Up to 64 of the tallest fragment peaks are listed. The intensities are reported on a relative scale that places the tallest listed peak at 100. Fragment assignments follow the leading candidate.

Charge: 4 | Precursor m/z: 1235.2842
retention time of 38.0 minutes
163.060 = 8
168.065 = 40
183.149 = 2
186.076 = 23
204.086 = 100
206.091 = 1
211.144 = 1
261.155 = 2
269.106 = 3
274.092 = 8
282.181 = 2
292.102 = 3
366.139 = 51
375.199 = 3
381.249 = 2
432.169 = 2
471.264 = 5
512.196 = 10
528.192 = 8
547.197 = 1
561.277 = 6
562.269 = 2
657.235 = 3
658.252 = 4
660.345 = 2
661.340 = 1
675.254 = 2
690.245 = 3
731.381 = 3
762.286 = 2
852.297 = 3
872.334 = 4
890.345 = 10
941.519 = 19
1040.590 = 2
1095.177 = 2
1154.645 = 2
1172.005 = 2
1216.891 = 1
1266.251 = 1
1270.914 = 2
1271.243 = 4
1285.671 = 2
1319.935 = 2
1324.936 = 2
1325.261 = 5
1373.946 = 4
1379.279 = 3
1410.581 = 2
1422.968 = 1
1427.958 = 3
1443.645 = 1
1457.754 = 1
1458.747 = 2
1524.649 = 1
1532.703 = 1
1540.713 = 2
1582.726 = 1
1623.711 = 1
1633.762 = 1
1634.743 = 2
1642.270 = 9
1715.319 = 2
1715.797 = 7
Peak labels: HexNAc-2H2O = 168.07, PI-CO internal = 183.15, HexNAc-H2O = 186.08, HexNAc = 204.09, PI internal = 211.14, y3 = 261.16, b2 = 269.11, NeuAc-H2O = 274.09, PIA internal = 282.18, NeuAc = 292.10, HexHexNAc = 366.14, y4 = 375.20, VPIA internal = 381.25, b3 = 432.17, y9++ = 471.26, HexHexNAcFuc = 512.20, Hex2HexNAc = 528.19, b4 = 547.20, y5 = 561.28, HexHexNAcNeuAc = 657.24, y6 = 660.35, b5 = 675.25, y7 = 731.38, b6 = 762.29, b7-H2O = 872.33, b7 = 890.35, y9 = 941.52, y10 = 1040.59, Y1+++ = 1095.18, Y3+++ = 1216.89, Y4+++ = 1270.91, Y4+++ M+1 = 1271.24, y12 = 1285.67, b11 = 1410.58, y14 = 1457.75, y14 M+1 = 1458.75, Y0++ = 1540.71, Y1++ = 1642.27
Proposed peptide: MHYDQSQPPYYN[+1856.6556]VTAMNVPIAVWNGGK as its M+1 isotope
Confidence in the match: strong
Theoretical neutral mass: 4936.0876 Da
Matched intensity: 84%
Cleavages seen: 16 of 26
Observed mass: 4937.108 Da (M+1 peak)

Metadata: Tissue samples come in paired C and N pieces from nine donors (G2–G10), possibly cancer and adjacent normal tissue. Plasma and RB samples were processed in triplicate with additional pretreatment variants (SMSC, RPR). The protein sample was treated with trypsin for digestion. MS2 fragmentation method: HCD.